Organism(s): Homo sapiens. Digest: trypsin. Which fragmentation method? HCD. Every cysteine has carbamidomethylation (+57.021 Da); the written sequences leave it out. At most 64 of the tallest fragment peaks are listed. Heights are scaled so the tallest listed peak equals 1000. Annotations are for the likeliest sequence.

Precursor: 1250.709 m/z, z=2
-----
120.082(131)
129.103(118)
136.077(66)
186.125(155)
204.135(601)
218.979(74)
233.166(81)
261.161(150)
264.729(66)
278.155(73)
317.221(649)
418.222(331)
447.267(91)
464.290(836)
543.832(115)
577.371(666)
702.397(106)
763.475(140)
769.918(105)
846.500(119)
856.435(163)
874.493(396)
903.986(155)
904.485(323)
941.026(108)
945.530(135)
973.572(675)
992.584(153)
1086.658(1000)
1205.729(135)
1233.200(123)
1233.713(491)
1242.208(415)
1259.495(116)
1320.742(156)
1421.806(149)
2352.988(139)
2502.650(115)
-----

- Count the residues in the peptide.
  It contains 22 residues.

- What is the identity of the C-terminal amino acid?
  The residue is lysine (K).

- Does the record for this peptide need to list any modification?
  No reportable modification.

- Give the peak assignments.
  204.135 y2, 317.221 y3, 464.290 y4, 577.371 y5, 763.475 y7, 992.584 y9, 418.222 b3, 874.493 b7, 973.572 b8, 1086.658 b9, 1233.713 b10, 1320.742 b11, 1421.806 b12, 129.103 y1-18, 186.125 y2-18, 447.267 y4-17, 702.397 b12-18^2, 903.986 b16-18^2, 904.485 b16-17^2, 846.500 a7, 1205.729 a10, 1242.208 precursor-17^2, 233.166 internal FL-28, 261.161 internal FL, 120.082 Imm-F

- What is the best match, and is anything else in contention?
  1. FNRPFLVVIFSTSTQSVLFLGK: 99%

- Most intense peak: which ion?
  That's b9 at m/z 1086.658, in other words the first 9 residues (FNRPFLVVI), charge 1+.